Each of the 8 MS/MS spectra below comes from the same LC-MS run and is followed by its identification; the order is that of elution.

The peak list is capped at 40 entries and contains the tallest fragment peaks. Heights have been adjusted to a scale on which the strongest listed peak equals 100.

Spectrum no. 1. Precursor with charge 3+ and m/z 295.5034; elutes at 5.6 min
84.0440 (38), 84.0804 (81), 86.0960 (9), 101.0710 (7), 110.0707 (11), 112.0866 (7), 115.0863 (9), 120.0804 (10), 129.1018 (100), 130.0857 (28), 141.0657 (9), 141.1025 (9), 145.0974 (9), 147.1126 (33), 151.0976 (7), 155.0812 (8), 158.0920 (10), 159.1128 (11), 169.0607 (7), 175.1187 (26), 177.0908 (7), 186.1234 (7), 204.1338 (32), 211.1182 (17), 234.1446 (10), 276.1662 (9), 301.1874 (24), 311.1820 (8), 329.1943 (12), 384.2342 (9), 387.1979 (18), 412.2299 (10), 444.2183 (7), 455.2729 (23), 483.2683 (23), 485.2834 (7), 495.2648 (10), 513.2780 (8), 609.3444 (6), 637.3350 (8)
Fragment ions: 129.1018 = y(1)-H2O; 84.0804 = K-NH3 immonium; 147.1126 = y(1); 204.1338 = y(2); 130.0857 = y(1)-NH3; 301.1874 = y(3); 329.1943 = b(3); 412.2299 = internal ARPS; 495.2648 = b(5)-H2O; 145.0974 = a(2); 155.0812 = b(2)-H2O; 513.2780 = b(5); 311.1820 = b(3)-H2O; 485.2834 = a(5); 151.0976 = y(3)++; 112.0866 = R-NH3 immonium; 186.1234 = y(2)-H2O
Proposed sequence: TARPSAPGK
How sure: 0.99
Calculated mass: 883.4876 Da
Order taken from the database: T1-R3, P4-S5

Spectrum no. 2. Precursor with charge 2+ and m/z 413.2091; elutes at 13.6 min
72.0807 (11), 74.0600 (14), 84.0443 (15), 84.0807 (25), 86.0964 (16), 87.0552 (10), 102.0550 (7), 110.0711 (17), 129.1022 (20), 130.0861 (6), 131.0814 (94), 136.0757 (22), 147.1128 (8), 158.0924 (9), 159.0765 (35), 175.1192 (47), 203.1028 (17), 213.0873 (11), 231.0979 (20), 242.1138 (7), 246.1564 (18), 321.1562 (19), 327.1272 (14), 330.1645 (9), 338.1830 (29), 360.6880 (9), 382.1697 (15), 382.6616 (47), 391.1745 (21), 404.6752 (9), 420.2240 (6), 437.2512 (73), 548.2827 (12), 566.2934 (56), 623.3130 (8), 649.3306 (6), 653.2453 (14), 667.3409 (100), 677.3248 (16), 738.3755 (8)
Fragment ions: 667.3409 = y(5); 131.0814 = a(2); 437.2512 = y(3); 566.2934 = y(4); 175.1192 = y(1); 159.0765 = b(2); 338.1830 = y(2); 136.0757 = Y immonium; 231.0979 = internal TE; 321.1562 = y(2)-NH3; 203.1028 = internal TE-CO; 84.0443 = E-H2O immonium; 74.0600 = T immonium; 548.2827 = y(4)-H2O; 72.0807 = V immonium; 213.0873 = internal TE-H2O; 330.1645 = internal TEV; 360.6880 = y(6)-H2O++; 158.0924 = y(1)-NH3; 738.3755 = y(6); 102.0550 = E immonium; 242.1138 = b(3)-H2O; 420.2240 = y(3)-NH3; 649.3306 = y(5)-H2O
Proposed sequence: SATEVYR
How sure: 0.99
Calculated mass: 824.4028 Da
Order taken from the database: none

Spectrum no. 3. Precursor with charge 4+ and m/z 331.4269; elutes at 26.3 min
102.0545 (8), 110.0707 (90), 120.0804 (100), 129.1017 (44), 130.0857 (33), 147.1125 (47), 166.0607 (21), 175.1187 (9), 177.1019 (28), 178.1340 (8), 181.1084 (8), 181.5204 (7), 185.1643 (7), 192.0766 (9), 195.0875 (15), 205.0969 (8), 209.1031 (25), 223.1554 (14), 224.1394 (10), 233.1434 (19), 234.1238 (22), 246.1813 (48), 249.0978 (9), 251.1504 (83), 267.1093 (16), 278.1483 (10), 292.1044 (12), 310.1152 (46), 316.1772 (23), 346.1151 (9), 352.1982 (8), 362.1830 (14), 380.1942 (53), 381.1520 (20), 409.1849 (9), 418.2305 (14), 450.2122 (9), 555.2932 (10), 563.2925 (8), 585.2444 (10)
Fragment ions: 120.0804 = F immonium; 110.0707 = H immonium; 251.1504 = b(2); 380.1942 = b(3); 246.1813 = y(2); 147.1125 = y(1); 310.1152 = internal HGD; 129.1017 = y(1)-H2O; 130.0857 = y(1)-NH3; 177.1019 = internal GF-CO; 209.1031 = internal AH; 381.1520 = internal AHGD; 233.1434 = b(2)-H2O; 267.1093 = internal HE; 195.0875 = internal HG; 418.2305 = y(4); 223.1554 = a(2); 362.1830 = b(3)-H2O; 278.1483 = y(5)++; 555.2932 = y(5); 249.0978 = internal HE-H2O; 409.1849 = internal HGDV; 181.1084 = y(3)++; 205.0969 = internal GF; 352.1982 = a(3); 102.0545 = E immonium
Proposed sequence: LHELGFAHGDVK
How sure: 0.99
Calculated mass: 1321.6779 Da
Order taken from the database: L1-H2, L4-A7

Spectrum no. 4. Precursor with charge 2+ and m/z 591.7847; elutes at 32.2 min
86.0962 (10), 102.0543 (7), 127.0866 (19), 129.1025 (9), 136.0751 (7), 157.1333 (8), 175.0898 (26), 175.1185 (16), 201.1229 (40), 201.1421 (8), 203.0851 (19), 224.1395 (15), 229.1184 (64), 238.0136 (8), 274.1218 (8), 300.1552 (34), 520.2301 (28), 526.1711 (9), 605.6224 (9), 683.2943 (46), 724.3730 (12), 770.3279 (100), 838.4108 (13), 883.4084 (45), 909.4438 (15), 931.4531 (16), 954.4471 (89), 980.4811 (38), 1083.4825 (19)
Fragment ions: 770.3279 = y(6); 954.4471 = y(8); 229.1184 = b(2); 683.2943 = y(5); 883.4084 = y(7); 201.1229 = a(2); 300.1552 = b(3); 520.2301 = y(4); 1083.4825 = y(9); 175.1185 = y(1); 86.0962 = L/I immonium; 136.0751 = Y immonium; 102.0543 = E immonium
Proposed sequence: VEALSYAC(+57.02)NR
How sure: 0.99
Calculated mass: 1181.5499 Da
Order taken from the database: A7-N9

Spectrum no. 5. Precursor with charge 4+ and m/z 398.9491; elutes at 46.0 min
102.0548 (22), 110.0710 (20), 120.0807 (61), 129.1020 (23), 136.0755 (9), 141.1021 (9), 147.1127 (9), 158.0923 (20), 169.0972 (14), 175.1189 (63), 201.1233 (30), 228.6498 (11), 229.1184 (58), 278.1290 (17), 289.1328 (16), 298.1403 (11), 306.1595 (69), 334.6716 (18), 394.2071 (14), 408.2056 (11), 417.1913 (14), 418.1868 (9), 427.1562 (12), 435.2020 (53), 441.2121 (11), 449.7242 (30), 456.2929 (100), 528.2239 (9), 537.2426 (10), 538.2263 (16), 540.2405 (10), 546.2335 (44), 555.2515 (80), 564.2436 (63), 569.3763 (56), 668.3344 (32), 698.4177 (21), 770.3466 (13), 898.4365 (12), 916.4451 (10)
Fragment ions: 555.2515 = b(5); 306.1595 = y(2); 564.2436 = y(4); 175.1189 = y(1); 120.0807 = F immonium; 435.2020 = y(3); 546.2335 = y(4)-H2O; 668.3344 = b(6); 449.7242 = b(8)-H2O++; 102.0548 = E immonium; 110.0710 = H immonium; 158.0923 = y(1)-NH3; 334.6716 = b(6)++; 278.1290 = b(5)++; 289.1328 = y(2)-NH3; 538.2263 = b(5)-NH3; 417.1913 = y(3)-H2O; 898.4365 = b(8)-H2O; 427.1562 = internal SSDH; 408.2056 = b(7)++; 537.2426 = b(5)-H2O; 916.4451 = b(8)
Proposed sequence: KSSDHIFTIEEMR
How sure: 0.99
Calculated mass: 1591.7664 Da
Order taken from the database: K1-H5

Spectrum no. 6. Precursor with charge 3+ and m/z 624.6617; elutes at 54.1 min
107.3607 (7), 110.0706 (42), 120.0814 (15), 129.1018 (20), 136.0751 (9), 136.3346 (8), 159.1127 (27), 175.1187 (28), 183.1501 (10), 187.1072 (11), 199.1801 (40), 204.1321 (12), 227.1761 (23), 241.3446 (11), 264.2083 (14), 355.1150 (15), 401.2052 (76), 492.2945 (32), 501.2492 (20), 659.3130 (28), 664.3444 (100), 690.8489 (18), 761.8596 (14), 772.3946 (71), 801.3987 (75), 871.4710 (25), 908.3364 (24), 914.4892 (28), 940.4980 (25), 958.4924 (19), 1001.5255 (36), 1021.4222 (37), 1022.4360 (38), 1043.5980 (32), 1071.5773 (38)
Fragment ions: 664.3444 = y(6); 401.2052 = y(7)++; 801.3987 = y(7); 772.3946 = b(7); 110.0706 = H immonium; 1071.5773 = b(10); 1001.5255 = y(9); 492.2945 = y(4); 659.3130 = b(6); 914.4892 = y(8); 175.1187 = y(1); 159.1127 = internal VS-CO; 940.4980 = b(9)-H2O; 871.4710 = b(8); 501.2492 = b(4); 958.4924 = b(9); 690.8489 = b(13)++; 120.0814 = F immonium; 187.1072 = internal VS
Proposed sequence: RQTDTGLVSLHGDVAFR
How sure: 0.99
Calculated mass: 1870.9650 Da
Order taken from the database: R1-D4, T5-G6, G12-D13, V14-F16

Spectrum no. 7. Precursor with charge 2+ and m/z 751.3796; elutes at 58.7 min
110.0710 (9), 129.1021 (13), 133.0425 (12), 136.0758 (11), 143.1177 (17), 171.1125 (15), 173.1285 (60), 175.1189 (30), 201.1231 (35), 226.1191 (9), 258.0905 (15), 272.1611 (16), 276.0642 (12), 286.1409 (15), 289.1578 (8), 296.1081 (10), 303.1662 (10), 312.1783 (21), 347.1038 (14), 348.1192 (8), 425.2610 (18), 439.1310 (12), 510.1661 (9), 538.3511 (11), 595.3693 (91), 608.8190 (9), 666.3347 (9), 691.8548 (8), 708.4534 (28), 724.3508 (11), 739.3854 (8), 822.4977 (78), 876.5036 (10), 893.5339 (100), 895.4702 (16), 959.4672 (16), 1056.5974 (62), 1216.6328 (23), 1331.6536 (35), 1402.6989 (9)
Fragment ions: 893.5339 = y(8); 595.3693 = y(5); 822.4977 = y(7); 1056.5974 = y(9); 1331.6536 = y(11); 175.1189 = y(1); 708.4534 = y(6); 1216.6328 = y(10); 312.1783 = y(2); 425.2610 = y(3); 143.1177 = a(2); 286.1409 = b(3); 171.1125 = b(2); 347.1038 = internal ADC(+57.02); 276.0642 = internal DC(+57.02); 439.1310 = internal DC(+57.02)Y; 133.0425 = C(cam) immonium; 136.0758 = Y immonium; 538.3511 = y(4); 876.5036 = y(8)-NH3; 110.0710 = H immonium; 510.1661 = internal ADC(+57.02)Y; 666.3347 = y(11)++; 608.8190 = y(10)++; 1402.6989 = y(12)
Proposed sequence: VADC(+57.02)YANIGLLHR
How sure: 0.99
Calculated mass: 1500.7507 Da
Order taken from the database: none

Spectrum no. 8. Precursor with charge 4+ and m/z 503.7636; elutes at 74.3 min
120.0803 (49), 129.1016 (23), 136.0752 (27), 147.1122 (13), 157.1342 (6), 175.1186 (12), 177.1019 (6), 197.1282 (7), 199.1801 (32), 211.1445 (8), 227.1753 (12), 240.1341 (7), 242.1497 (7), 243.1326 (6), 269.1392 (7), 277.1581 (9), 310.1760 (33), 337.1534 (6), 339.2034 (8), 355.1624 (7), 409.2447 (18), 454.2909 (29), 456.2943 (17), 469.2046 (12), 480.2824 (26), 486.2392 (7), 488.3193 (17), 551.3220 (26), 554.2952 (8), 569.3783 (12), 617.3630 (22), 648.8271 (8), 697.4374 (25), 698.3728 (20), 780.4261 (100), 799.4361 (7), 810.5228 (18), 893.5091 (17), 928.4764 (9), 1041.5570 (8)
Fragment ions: 120.0803 = b(2)-H2O++; 310.1760 = y(2); 136.0752 = Y immonium; 551.3220 = y(5); 480.2824 = y(4); 129.1016 = y(1)-H2O; 409.2447 = y(3); 147.1122 = y(1); 469.2046 = b(4)-NH3; 928.4764 = y(8); 648.8271 = b(11)-H2O++; 1041.5570 = y(9); 799.4361 = y(7); 355.1624 = b(3)-NH3; 242.1497 = internal AAV; 240.1341 = b(2)-NH3; 243.1326 = internal IE
Proposed sequence: QKDNIEDKLETFAAVYK
How sure: 0.99
Calculated mass: 2011.0262 Da
Order taken from the database: Q1-K8, T11-F12

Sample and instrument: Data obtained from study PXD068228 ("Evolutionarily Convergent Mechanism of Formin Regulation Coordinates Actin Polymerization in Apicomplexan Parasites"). Organism(s): Toxoplasma gondii ME49. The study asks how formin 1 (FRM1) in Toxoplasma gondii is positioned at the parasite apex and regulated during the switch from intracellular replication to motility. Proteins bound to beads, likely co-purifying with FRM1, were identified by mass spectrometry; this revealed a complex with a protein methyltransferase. Protein digestion was performed with trypsin. The spectra were recorded on Orbitrap Eclipse.